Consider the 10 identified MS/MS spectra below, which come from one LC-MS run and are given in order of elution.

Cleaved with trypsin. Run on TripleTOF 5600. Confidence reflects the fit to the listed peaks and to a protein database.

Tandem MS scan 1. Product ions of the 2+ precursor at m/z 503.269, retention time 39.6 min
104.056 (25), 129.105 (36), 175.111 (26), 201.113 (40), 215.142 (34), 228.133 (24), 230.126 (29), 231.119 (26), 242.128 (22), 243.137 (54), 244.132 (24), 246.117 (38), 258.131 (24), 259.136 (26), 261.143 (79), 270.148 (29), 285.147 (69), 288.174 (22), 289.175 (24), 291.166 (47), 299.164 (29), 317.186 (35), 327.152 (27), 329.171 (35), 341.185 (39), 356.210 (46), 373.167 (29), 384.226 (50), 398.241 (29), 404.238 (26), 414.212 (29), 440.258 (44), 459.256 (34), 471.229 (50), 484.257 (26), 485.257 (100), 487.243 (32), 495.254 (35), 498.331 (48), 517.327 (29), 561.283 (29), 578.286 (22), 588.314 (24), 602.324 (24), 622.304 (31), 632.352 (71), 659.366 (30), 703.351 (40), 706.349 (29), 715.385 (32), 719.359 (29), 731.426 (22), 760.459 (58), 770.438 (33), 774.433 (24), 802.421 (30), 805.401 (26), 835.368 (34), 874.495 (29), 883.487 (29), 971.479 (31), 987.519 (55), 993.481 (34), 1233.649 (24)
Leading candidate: MNKDIISGK (confidence 90%)
Interpreted peaks:
mz,ion
291.166,y_3
517.327,y_5
632.352,y_6
760.459,y_7
874.495,y_8
715.385,b_6
802.421,b_7

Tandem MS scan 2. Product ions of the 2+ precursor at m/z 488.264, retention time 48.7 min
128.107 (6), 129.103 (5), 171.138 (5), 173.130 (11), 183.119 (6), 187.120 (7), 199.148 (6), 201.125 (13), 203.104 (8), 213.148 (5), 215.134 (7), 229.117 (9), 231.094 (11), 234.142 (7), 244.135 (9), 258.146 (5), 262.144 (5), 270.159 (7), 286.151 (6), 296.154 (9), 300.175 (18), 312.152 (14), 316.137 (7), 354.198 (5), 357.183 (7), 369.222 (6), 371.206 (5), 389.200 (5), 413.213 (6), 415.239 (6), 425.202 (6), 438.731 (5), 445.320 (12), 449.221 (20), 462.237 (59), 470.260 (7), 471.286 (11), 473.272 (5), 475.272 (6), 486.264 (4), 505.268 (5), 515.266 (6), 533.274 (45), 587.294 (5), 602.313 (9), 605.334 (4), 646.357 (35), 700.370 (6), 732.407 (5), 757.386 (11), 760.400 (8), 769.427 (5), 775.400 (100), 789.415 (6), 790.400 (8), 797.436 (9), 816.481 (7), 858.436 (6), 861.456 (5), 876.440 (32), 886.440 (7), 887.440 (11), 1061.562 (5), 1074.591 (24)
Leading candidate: VTEIAPMSK (confidence 99%)
Interpreted peaks:
mz,ion
234.142,y_2
462.237,y_4
533.274,y_5
646.357,y_6
775.400,y_7
876.440,y_8
438.731,y_8²⁺
201.125,b_2
129.103,y_1-H2O
515.266,y_5-H2O
757.386,y_7-H2O
858.436,y_8-H2O
312.152,b_3-H2O
173.130,a_2

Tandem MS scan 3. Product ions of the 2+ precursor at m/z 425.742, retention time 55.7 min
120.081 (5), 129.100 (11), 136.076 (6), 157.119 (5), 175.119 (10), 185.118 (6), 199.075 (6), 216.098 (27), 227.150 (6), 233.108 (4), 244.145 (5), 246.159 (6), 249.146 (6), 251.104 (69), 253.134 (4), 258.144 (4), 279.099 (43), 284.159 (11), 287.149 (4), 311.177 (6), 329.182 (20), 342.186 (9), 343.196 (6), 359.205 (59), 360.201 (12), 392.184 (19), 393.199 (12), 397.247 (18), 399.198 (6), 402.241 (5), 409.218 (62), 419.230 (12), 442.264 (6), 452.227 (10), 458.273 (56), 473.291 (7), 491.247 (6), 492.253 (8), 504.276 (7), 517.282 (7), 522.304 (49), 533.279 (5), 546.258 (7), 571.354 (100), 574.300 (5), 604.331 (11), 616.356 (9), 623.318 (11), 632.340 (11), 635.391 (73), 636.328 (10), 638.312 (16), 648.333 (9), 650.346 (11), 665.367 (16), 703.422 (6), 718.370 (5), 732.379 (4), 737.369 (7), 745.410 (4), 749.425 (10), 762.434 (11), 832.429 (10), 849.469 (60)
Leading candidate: TNLIYAR (confidence 99%)
Interpreted peaks:
mz,ion
175.119,y_1
246.159,y_2
409.218,y_3
522.304,y_4
635.391,y_5
749.425,y_6
216.098,b_2
329.182,b_3
442.264,b_4
199.075,b_2-NH3
311.177,b_3-H2O
136.076,imm. Y

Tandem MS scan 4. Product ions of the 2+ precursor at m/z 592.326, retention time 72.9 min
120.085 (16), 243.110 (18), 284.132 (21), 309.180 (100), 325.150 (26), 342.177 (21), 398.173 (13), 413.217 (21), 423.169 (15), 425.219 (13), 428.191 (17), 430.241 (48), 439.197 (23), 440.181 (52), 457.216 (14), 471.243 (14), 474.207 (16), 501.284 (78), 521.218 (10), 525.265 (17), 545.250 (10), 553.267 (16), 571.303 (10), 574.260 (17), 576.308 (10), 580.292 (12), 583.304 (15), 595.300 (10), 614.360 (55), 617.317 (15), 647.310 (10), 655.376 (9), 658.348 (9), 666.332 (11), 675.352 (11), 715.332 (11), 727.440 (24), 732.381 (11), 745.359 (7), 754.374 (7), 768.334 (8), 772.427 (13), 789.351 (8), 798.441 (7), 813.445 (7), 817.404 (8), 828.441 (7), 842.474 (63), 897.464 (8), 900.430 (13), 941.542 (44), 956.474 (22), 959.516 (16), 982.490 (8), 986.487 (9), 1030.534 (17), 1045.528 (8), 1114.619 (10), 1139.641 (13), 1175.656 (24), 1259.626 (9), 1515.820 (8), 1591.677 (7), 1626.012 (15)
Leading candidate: QNVDLIAPGTR (confidence 99%)
Interpreted peaks:
mz,ion
430.241,y_4
501.284,y_5
614.360,y_6
727.440,y_7
842.474,y_8
941.542,y_9
243.110,b_2
342.177,b_3
413.217,y_4-NH3
325.150,b_3-NH3
439.197,b_4-H2O
440.181,b_4-NH3
553.267,b_5-NH3

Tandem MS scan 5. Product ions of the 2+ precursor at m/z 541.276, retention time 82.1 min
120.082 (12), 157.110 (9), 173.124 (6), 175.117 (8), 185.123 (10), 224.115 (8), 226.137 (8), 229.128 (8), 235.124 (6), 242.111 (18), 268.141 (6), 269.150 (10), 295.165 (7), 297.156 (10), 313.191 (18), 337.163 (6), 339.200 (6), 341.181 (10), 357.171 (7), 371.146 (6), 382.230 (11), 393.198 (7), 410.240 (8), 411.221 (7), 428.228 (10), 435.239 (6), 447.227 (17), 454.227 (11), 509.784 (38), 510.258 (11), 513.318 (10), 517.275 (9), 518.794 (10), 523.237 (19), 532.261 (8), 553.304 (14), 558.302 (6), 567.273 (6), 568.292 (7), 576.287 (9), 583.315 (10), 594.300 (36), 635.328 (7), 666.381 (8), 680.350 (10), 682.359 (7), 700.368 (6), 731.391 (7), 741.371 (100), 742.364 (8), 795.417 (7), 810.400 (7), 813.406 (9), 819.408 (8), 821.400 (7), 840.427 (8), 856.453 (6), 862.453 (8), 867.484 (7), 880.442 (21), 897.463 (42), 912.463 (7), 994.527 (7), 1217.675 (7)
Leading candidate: SPGVFFGQSR (confidence 99%)
Interpreted peaks:
mz,ion
175.117,y_1
447.227,y_4
594.300,y_5
741.371,y_6
840.427,y_7
897.463,y_8
994.527,y_9
242.111,b_3
341.181,b_4
635.328,b_6
576.287,y_5-H2O
880.442,y_8-NH3
532.261,prec-H2O²⁺
120.082,imm. F

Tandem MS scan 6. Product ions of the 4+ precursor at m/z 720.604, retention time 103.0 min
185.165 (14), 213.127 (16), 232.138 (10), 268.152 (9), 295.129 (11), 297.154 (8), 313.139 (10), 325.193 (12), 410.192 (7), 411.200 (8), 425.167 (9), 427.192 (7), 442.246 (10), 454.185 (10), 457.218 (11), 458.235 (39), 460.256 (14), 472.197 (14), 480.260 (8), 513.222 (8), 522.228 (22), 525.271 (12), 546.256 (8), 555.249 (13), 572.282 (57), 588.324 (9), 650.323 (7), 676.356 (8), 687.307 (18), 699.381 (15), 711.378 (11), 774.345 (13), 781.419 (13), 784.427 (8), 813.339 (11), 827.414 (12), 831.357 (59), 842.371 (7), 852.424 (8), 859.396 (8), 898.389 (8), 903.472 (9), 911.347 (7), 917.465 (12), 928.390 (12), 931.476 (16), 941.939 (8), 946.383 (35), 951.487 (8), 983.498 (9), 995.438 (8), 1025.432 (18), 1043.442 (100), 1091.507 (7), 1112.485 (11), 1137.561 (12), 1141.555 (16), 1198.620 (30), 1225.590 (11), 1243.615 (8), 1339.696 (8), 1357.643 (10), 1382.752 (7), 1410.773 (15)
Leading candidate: LVGPIGYGESRPIAPNTNPDGSDNPEGR (confidence 90%)
Interpreted peaks:
mz,ion
232.138,y_2
458.235,y_4
572.282,y_5
687.307,y_6
774.345,y_7
831.357,y_8
946.383,y_9
1043.442,y_10
522.228,y_10²⁺
1410.773,b_14
555.249,y_5-NH3
813.339,y_8-H2O
928.390,y_9-H2O
1025.432,y_10-H2O
513.222,y_10-H2O²⁺
185.165,a_2
427.192,int. PNTN

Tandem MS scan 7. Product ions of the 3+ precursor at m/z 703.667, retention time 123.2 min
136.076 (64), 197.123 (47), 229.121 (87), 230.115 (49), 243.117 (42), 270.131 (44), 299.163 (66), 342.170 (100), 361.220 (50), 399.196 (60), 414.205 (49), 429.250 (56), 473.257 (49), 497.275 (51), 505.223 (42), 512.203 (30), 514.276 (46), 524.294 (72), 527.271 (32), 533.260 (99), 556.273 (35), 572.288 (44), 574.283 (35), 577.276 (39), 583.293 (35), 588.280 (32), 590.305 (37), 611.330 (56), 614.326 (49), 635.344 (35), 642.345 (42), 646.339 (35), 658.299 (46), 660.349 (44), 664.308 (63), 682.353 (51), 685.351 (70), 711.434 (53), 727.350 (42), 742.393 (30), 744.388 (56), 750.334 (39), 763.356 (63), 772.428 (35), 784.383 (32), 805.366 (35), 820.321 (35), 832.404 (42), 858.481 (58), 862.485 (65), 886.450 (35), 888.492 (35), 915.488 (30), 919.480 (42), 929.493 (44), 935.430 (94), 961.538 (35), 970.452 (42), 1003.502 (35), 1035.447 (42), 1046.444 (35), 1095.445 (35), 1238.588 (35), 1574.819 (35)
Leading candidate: VEIVTPEDYQGDVMGDVSR (confidence 90%)
Interpreted peaks:
mz,ion
361.220,y_3
533.260,y_5
664.308,y_6
935.430,y_9
229.121,b_2
230.115,y_4-NH3²⁺
1046.444,y_10-NH3
136.076,imm. Y

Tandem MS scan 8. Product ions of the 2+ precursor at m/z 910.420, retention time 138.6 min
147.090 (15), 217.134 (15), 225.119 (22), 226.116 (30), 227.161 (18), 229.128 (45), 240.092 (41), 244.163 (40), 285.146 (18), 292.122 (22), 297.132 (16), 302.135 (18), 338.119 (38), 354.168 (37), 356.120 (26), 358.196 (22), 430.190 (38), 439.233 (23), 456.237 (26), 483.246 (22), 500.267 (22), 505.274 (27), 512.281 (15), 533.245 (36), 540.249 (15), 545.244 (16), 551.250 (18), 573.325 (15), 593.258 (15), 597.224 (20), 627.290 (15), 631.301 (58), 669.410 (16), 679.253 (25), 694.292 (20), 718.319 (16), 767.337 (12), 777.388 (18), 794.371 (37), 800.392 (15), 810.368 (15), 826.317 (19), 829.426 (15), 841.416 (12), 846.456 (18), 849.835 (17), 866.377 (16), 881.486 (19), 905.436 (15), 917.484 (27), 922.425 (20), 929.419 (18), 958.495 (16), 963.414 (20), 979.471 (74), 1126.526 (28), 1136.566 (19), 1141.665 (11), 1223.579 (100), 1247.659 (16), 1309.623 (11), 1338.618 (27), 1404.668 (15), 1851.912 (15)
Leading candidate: [Gln->pyro-Glu]-QLEQDPFGQYMAANPK (confidence 90%)
Interpreted peaks:
mz,ion
244.163,y_2
794.371,y_7
922.425,y_8
979.471,y_9
1126.526,y_10
1223.579,y_11
1338.618,y_12
225.119,b_2
354.168,b_3
694.292,b_6
483.246,y_5-NH3
905.436,y_8-NH3

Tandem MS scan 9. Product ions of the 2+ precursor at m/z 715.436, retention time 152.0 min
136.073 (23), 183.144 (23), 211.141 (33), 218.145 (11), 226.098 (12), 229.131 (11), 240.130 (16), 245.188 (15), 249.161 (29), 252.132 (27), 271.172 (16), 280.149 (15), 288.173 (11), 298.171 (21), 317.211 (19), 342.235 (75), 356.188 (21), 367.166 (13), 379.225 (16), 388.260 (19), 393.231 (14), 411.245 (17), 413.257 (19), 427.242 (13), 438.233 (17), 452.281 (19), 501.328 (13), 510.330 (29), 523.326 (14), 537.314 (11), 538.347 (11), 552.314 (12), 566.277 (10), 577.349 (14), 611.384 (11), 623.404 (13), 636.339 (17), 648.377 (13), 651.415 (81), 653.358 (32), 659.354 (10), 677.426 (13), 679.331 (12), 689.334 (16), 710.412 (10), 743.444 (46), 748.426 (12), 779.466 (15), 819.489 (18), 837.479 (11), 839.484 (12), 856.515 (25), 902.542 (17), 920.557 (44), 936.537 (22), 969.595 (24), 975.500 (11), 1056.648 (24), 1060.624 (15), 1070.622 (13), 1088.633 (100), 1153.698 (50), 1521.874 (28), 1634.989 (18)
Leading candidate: KAAPVALPATPAPLI (confidence 90%)
Interpreted peaks:
mz,ion
245.188,y_2
342.235,y_3
510.330,y_5
611.384,y_6
779.466,y_8
271.172,b_3
651.415,b_7
920.557,b_10
1088.633,b_12
317.211,b_7-H2O²⁺
902.542,b_10-H2O
1070.622,b_12-H2O
438.233,int. PATPA

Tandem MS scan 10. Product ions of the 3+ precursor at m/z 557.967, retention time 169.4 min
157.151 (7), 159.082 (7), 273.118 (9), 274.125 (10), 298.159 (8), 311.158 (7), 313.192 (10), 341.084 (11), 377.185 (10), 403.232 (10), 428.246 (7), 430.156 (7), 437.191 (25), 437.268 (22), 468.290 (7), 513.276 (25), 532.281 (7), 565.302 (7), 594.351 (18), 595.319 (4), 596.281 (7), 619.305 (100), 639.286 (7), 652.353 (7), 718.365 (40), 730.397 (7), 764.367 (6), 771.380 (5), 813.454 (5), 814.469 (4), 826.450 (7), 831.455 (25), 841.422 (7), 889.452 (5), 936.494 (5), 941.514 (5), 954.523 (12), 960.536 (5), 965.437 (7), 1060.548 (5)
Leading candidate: ALQAEVTQLVSEIDR (confidence 99%)
Interpreted peaks:
mz,ion
403.232,y_3
532.281,y_4
619.305,y_5
718.365,y_6
831.455,y_7
1060.548,y_9
313.192,b_3
513.276,b_5
954.523,b_9
273.118,y_2-NH3
813.454,y_7-H2O
941.514,y_8-H2O
595.319,b_6-NH3